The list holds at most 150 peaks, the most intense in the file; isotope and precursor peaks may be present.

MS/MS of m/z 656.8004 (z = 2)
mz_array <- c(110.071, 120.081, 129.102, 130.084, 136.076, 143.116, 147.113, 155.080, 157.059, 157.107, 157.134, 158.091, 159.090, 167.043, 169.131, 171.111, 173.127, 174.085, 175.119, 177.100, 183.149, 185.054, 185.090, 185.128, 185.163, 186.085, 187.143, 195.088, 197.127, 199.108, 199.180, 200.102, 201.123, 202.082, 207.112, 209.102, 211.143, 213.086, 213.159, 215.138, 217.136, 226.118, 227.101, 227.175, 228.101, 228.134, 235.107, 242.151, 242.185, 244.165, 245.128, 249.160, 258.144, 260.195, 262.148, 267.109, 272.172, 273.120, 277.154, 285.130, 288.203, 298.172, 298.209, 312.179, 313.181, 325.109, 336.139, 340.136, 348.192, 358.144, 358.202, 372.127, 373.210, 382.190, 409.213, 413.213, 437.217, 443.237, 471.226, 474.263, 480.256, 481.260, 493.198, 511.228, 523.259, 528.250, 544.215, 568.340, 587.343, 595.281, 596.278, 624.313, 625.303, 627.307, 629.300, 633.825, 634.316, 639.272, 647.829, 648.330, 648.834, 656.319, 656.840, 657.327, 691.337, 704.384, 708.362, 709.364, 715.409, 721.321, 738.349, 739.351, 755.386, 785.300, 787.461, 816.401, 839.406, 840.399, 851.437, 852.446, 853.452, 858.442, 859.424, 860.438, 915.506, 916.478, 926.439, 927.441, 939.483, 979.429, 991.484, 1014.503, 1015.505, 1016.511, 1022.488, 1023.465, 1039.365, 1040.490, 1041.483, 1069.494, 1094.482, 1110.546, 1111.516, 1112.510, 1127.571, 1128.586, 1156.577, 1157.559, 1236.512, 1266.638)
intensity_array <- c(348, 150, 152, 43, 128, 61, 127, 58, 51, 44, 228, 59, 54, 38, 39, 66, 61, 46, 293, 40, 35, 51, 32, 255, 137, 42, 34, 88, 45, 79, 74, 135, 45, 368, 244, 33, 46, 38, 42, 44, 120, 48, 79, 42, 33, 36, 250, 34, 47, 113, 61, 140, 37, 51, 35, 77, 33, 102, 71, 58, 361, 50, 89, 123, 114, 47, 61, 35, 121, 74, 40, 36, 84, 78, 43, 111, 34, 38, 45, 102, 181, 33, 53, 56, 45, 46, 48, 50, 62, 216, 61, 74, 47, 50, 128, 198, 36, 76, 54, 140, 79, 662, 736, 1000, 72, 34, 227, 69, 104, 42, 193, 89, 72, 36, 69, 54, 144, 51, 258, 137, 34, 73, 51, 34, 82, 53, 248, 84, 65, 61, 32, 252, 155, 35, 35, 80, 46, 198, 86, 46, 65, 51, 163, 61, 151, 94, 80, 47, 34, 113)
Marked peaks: 120.081 immonium F; 157.107 y1-H2O; 158.091 y1-NH3; 174.085 a2; 175.119 y1; 185.054 b2-NH3; 202.082 b2; 262.148 y2; 273.120 b3; 409.213 y3; 480.256 y4; 481.260 y4 isotope; 595.281 y5; 691.337 y6-NH3; 708.362 y6; 709.364 y6 isotope; 839.406 y7; 926.439 y8; 927.441 y8 isotope; 1040.490 y9; 1094.482 y10-NH3; 1111.516 y10; 1112.510 y10 isotope
Possible identities:
1) SNANSMIDAFSR - confident
Modifications: none
Molecular formula: C53H85N17O20S
Theoretical neutral mass: 1311.5877 Da
Explained intensity: 19%
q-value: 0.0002
Protein's organism: Bos taurus
Precursor neutral mass: 1311.586 Da
Order not fixed by the main ion series: S1-N2
Looks chimeric with: AILYLNTGYQR [z=2] - 185.128 b2; 298.209 b3; 523.259 y4; 624.313 y5; 738.349 y6; 851.437 y7; 1014.503 y8

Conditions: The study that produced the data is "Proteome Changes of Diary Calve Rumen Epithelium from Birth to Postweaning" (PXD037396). Organism(s): Bos taurus. Conditions of this sample: strain: Holstein; material: rumen epithelium. The digestion used trypsin. Instrument used: Q Exactive HF. Fragmentation used: HCD.